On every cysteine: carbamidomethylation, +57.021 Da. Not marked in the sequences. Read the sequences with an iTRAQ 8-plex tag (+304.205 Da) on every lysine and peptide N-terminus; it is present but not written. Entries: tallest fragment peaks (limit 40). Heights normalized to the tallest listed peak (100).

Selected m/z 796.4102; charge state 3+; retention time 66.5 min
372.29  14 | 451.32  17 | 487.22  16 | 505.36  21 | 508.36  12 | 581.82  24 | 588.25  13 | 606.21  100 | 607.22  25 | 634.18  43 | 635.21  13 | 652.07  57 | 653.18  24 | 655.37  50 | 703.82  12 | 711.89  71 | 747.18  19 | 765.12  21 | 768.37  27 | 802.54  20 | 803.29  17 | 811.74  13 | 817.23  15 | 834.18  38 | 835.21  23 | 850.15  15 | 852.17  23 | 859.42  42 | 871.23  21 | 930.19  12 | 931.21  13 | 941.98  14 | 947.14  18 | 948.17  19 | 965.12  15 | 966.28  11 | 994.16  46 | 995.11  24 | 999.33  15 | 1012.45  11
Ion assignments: 652.07 is y6, 765.12 is y7 +L, 852.17 is y8 +S, 965.12 is y9 +L, 606.21 is b3 +DSV, 850.15 is b5 +PM[+15.9949], 994.16 is b7 +GS, 655.37 is b10^2+ +PAF, 711.89 is b11^2+ +L, 768.37 is b12^2+ +L, 811.74 is b13^2+ +S, 941.98 is b15^2+ +LF, 999.33 is b16^2+ +D, 747.18 is y7-18, 948.17 is y9-17, 859.42 is b14-18^2+, 607.22 is b3 13C, 653.18 is y6 13C, 966.28 is y9 13C, 995.11 is b7 13C
ID: DSVPM[+15.9949]GSPAFLLSLFDGGTR [probable]
Elemental formula: C99[13C]7H167N26[15N]O33S
Calculated mass: 2386.2146 Da
Precursor mass error: -2.4 ppm
Share of listed intensity explained: 63%
Cleavages seen: 10 of 19
Residues the ladder does not order: D1-V3, P4-M5, G6-S7, P8-F10, G17-R20

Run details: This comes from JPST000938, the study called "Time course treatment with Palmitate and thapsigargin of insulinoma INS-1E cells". The sample was obtained from Rattus rattus. Experimental condition: material: INS-1E insulinoma cells; strain: INS-1E. Protein cleavage by trypsin. MS instrument: LTQ Orbitrap Velos | fragmentation: CID. Low-resolution MS/MS; allow 0.5 m/z on fragment masses.